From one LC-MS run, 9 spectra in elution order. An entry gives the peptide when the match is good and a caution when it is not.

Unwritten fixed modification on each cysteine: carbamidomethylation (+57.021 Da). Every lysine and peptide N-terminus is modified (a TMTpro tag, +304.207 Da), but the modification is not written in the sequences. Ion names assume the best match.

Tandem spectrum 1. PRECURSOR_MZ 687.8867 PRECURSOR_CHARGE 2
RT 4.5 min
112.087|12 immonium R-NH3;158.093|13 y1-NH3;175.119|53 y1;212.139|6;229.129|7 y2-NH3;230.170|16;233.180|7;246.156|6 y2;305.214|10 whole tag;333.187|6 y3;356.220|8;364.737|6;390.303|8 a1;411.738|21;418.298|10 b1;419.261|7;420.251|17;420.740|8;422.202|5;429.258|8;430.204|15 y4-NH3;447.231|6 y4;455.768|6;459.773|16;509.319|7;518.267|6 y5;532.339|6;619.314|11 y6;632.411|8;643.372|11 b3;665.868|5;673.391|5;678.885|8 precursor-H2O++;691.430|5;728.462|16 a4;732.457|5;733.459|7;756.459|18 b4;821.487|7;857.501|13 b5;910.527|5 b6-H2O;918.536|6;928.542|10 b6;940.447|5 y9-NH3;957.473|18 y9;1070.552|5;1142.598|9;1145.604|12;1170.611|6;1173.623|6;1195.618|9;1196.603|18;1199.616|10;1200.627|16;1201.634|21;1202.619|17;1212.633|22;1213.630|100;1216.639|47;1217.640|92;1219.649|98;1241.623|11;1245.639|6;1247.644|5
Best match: LD[-18.0106]QLTANSAR (90%)
Chemical formula: C52[13C]7H100N16[15N]2O19
Mass error: +0.1 ppm

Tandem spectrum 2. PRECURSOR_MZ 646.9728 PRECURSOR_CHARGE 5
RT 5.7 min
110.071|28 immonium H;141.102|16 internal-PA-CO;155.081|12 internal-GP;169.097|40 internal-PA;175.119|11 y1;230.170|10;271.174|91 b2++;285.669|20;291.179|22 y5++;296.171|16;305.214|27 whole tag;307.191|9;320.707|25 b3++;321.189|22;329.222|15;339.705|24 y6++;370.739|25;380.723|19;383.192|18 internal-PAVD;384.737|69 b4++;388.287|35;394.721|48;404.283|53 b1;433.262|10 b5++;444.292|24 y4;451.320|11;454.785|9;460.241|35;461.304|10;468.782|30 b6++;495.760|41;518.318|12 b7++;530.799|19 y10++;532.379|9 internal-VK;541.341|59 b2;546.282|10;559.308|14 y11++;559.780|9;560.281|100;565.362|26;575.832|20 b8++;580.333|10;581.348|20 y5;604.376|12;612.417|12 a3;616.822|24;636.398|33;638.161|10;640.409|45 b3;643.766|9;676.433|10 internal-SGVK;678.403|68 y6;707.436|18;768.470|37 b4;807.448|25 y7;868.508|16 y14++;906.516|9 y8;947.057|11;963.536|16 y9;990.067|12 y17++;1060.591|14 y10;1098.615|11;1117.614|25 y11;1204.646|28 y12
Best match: VHVQPAVDTSGVKVSGPGVEPHGVLR as its M+1 isotope (99%)
Chemical formula: C131[13C]14H239N37[15N]4O41

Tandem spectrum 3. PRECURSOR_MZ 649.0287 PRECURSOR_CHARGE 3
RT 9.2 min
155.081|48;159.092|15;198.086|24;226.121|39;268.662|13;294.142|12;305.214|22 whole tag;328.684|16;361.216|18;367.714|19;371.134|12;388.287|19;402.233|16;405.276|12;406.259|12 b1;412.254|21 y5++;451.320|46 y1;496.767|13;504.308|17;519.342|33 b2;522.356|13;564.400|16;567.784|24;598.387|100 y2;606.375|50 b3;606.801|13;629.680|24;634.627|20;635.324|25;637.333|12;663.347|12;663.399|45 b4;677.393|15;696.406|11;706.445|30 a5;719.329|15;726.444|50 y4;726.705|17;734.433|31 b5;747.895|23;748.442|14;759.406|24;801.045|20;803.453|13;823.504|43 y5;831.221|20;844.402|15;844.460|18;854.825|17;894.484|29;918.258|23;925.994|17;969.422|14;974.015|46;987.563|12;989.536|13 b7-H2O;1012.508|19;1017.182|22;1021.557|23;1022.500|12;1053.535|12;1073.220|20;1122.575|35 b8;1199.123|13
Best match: TLSGACLDPGAFK (99%)
Chemical formula: C74[13C]14H143N17[15N]4O25S
Mass error: +0.4 ppm

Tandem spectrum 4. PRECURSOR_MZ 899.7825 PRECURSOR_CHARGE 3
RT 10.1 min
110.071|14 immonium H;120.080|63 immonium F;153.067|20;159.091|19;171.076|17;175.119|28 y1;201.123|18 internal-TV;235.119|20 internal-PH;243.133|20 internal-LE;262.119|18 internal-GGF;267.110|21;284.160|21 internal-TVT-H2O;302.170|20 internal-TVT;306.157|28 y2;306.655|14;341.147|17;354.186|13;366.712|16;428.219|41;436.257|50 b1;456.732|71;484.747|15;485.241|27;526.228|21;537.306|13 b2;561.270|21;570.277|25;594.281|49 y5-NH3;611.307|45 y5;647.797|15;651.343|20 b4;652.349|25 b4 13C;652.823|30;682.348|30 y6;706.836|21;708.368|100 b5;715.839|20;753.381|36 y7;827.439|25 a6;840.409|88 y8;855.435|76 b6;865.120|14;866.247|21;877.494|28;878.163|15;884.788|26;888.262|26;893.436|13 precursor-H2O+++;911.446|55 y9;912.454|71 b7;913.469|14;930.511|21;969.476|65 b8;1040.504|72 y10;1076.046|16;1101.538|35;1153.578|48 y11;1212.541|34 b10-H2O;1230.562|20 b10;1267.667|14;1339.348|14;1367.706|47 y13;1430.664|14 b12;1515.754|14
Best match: MTGGGFGGCTVTLLEASAAPHAMR as its M+1 isotope (99%)
Chemical formula: C108[13C]7H187N31[15N]2O35S3

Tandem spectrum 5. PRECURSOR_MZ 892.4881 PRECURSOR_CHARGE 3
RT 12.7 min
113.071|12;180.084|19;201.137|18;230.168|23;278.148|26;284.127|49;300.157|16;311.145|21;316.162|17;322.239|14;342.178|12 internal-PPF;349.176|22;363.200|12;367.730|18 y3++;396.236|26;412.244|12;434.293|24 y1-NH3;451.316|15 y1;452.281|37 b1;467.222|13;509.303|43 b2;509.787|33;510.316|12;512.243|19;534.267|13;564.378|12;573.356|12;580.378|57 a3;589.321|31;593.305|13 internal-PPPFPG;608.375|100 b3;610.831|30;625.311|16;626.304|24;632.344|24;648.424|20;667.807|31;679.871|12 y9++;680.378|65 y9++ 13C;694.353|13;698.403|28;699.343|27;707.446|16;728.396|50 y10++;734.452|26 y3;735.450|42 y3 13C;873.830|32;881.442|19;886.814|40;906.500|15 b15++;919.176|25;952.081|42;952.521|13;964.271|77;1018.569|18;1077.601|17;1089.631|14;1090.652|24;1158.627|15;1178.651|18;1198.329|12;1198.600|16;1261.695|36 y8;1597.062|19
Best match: FGVPAEGRTPPPFPGEPWK as its M+1 isotope (90%)
Chemical formula: C115[13C]14H190N26[15N]4O31

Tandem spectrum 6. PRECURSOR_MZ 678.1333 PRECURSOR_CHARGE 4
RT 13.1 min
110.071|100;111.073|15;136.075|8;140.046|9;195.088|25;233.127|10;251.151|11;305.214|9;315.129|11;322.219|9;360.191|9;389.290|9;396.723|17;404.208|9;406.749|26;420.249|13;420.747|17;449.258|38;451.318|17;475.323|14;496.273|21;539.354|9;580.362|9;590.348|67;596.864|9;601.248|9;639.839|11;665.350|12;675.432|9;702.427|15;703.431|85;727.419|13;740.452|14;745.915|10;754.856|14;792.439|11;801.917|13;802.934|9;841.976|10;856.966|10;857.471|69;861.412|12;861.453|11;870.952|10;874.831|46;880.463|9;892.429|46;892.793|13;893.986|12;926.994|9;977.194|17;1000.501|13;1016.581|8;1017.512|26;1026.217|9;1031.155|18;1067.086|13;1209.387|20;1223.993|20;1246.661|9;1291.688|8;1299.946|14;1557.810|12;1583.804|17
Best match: unknown

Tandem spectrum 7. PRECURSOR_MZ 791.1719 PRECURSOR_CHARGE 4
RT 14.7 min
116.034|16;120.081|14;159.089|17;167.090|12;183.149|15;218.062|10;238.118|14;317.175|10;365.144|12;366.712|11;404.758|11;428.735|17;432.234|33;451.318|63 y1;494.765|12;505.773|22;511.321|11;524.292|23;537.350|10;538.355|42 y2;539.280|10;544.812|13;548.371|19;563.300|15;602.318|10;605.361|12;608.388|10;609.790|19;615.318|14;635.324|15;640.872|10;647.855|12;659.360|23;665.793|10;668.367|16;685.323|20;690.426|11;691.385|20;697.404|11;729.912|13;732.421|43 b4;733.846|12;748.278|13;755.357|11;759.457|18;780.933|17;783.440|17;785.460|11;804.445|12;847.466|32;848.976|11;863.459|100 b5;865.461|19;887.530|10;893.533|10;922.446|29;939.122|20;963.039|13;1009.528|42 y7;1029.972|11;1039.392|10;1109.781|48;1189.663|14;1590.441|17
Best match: QEGLMIASSLLNEGYLQPAGDMSK as its M+1 isotope (60%)

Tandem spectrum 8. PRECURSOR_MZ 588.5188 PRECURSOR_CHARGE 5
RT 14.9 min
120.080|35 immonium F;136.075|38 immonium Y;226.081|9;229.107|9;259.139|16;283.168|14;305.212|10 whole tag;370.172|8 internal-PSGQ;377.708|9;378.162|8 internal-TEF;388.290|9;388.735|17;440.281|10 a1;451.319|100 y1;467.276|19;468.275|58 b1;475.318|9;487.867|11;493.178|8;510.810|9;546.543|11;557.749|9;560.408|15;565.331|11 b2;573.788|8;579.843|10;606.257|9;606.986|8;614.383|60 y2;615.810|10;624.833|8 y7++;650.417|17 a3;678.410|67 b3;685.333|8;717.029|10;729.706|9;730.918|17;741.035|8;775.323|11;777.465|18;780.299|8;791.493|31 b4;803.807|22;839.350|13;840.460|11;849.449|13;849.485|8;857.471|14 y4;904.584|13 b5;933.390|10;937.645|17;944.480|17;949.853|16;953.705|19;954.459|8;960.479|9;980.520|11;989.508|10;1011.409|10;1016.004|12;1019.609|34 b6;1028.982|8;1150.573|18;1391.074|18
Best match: YPLIIDPSGQATEFIMNEYK as its M+1 isotope (99%)
Chemical formula: C123[13C]14H211N25[15N]4O39S

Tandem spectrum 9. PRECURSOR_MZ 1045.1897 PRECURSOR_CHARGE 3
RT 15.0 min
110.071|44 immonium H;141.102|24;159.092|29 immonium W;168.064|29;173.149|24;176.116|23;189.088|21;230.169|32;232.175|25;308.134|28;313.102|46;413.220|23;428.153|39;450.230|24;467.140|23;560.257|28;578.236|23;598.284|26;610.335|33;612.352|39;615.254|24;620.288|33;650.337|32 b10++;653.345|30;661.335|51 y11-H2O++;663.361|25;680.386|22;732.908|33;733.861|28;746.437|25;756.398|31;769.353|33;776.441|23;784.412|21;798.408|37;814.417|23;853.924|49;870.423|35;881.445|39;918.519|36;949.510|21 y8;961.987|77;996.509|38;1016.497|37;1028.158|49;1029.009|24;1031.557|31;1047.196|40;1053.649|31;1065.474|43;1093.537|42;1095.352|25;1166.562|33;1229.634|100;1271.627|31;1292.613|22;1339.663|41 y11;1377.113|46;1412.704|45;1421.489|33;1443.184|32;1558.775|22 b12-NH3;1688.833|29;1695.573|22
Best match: NGWAAIGTHSFEFAQFDNFLVEATR as its M+1 isotope (60%)

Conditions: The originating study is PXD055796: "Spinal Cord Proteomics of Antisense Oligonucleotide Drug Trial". The sample under study is from Homo sapiens. Digestion enzyme: trypsin. The peptide ions were fragmented by HCD; the mass spectrometer was Orbitrap Astral.